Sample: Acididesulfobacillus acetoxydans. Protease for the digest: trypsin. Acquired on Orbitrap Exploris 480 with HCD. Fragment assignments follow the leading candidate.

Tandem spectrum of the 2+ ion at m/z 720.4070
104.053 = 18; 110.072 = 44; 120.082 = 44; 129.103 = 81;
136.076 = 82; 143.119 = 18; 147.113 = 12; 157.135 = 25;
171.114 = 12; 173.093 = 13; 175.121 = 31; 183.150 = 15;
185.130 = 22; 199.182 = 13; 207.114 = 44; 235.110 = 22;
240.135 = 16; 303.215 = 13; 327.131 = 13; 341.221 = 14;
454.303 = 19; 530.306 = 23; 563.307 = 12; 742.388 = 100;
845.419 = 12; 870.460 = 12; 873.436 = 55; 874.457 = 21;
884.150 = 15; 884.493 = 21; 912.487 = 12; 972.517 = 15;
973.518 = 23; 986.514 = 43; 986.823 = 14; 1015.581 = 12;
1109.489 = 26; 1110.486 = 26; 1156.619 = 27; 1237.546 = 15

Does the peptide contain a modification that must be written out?
None.

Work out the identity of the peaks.
y1 = 175.12; y5 = 530.31; y7 = 742.39; y8 = 873.44; y9 = 986.51; y11 = 1156.62; b2 = 185.13; b4 = 341.22; b5 = 454.30; a2 = 157.14; M immonium = 104.05

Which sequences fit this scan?
1. IAVGLLMPDAGQVR: 0.99

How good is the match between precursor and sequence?
Calc. m/z 720.4056, error +2.0 ppm.

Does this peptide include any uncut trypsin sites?
None present.

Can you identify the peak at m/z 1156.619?
m/z 1156.619 = y11; the last 11 residues (GLLMPDAGQVR), charge 1+.

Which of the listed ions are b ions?
b2, b4 and b5.